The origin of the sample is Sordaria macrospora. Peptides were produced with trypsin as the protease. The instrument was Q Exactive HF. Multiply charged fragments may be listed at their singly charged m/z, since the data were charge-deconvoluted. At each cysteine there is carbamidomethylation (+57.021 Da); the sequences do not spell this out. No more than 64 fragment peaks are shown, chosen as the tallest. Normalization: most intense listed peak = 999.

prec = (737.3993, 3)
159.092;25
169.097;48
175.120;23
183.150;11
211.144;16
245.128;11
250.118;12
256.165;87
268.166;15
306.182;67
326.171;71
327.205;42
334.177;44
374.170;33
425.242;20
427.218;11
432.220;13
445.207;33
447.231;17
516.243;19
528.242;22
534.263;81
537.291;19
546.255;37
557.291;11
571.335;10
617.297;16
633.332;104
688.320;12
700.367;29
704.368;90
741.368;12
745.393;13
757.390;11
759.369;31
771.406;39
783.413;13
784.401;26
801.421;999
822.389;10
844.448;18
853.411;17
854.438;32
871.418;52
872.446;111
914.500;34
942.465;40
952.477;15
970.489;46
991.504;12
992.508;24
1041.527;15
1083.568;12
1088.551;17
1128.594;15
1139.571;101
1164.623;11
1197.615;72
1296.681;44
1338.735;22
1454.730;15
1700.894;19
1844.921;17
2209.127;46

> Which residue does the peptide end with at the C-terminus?
It is arginine (R).

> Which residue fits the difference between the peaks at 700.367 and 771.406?
That is a gap of 71.039, so it matches alanine (A) (residue mass 71.037).

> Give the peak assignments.
internal-AP at 169.097; y(1) at 175.120; internal-PL-CO at 183.150; internal-PL at 211.144; internal-PF at 245.128; b(3) at 256.165; internal-PAV at 268.166; internal-PLD at 326.171; b(4) at 327.205; internal-PFE at 374.170; internal-PLDV at 425.242; internal-TPLD at 427.218; internal-APFE at 445.207; y(4) at 447.231; y(5) at 534.263; internal-PFEAT at 546.255; y(6) at 633.332; b(7) at 700.367; y(7) at 704.368; b(8) at 771.406; y(8)-H2O at 783.413; y(8)-NH3 at 784.401; y(8) at 801.421; b(9)-H2O at 854.438; b(9) at 872.446; y(9) at 914.500; y(11) at 1128.594; b(12) at 1197.615; b(13) at 1296.681; y(13) at 1338.735

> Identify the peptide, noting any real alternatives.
{"AAIAPFEATPLDVIPAVSSNAR": 0.99}

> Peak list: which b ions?
b3, b4, b7, b8, b9, b12 and b13.

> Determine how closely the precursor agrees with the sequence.
Compared with the calculated m/z (737.3987), the error amounts to +0.8 ppm.